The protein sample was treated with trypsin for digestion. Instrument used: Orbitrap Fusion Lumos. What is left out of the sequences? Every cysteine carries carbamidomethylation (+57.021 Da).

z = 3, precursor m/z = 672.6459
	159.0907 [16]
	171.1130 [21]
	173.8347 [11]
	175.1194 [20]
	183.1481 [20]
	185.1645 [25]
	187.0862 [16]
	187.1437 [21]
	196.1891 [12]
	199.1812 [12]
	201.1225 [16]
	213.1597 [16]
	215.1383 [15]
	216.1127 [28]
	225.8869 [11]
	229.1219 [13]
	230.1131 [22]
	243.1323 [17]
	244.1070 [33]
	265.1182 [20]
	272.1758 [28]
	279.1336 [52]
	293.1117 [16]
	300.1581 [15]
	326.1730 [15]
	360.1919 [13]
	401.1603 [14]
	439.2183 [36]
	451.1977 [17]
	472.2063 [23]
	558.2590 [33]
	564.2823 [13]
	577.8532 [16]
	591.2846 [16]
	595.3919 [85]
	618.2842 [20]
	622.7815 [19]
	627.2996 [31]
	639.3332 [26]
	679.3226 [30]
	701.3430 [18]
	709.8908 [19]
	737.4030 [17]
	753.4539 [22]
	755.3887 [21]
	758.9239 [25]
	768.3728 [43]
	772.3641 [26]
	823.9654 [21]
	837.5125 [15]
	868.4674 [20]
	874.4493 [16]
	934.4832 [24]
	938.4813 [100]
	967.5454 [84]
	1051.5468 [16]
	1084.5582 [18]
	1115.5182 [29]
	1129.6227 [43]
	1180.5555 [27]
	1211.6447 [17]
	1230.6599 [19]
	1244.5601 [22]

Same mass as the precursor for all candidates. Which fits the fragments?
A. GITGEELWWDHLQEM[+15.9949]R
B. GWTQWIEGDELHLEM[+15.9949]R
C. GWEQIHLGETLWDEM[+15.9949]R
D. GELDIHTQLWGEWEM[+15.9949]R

B. For the b and y ions, the match counts are 3 for A, 10 for B, 3 for C and 3 for D.

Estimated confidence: 0.99
Peak assignments: 244.1070 -> b2 | 558.2590 -> y9++ | 679.3226 -> y11++ | 1115.5182 -> y9 | 216.1127 -> a2 | 1180.5555 -> y10-CH4SO | 1244.5601 -> y10 | 175.1194 -> y1 | 622.7815 -> y10++ | 701.3430 -> y5 | 451.1977 -> y3 | 159.0907 -> immonium W | 564.2823 -> y4
Likely co-fragmented peptide: VLKPLDSVDLGLETVYEK (3+), giving 213.1597 -> b2 | 439.2183 -> y3 | 639.3332 -> y5 | 753.4539 -> b7 | 938.4813 -> y8 | 967.5454 -> b9